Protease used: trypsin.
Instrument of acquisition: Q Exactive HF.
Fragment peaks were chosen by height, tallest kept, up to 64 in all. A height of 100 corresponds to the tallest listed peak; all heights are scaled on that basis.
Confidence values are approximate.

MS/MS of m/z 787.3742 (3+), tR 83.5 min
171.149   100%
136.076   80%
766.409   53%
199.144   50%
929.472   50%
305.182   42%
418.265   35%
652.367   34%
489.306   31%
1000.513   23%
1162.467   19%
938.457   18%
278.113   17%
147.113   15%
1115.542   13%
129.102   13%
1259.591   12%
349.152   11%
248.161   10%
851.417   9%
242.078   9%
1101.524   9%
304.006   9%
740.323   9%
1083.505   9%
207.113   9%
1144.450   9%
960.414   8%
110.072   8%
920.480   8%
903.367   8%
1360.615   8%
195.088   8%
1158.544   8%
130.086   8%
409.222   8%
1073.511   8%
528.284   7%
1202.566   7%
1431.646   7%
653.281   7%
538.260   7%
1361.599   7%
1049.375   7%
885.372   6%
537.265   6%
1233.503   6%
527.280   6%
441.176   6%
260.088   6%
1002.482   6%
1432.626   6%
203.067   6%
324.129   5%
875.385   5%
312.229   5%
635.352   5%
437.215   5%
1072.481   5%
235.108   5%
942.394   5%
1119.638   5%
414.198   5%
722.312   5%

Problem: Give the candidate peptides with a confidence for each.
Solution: VVLEGHTDSYGSDAYNYALGTK
Reliability: 99%

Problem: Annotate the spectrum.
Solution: a2 = 171.15; Y immonium = 136.08; y7 = 766.41; b2 = 199.14; y8 = 929.47; y3 = 305.18; y4 = 418.27; y6 = 652.37; y5 = 489.31; y9 = 1000.51; b9 = 938.46; YN internal = 278.11; y1 = 147.11; y10 = 1115.54; y1-18 = 129.10; y12 = 1259.59; AYN internal = 349.15; y2 = 248.16; b8 = 851.42; GSD-18 internal = 242.08; b10 = 1101.52; b10-18 = 1083.51; AY-28 internal = 207.11; y18^2+ = 960.41; H immonium = 110.07; b13 = 1360.62; GH internal = 195.09; b11 = 1158.54; y1-17 = 130.09; y11 = 1202.57; b14 = 1431.65; YNY internal = 441.18; GSD internal = 260.09; DS internal = 203.07; EGH internal = 324.13; b3 = 312.23; b6 = 635.35; LEGH internal = 437.22; y20-18^2+ = 1072.48; AY internal = 235.11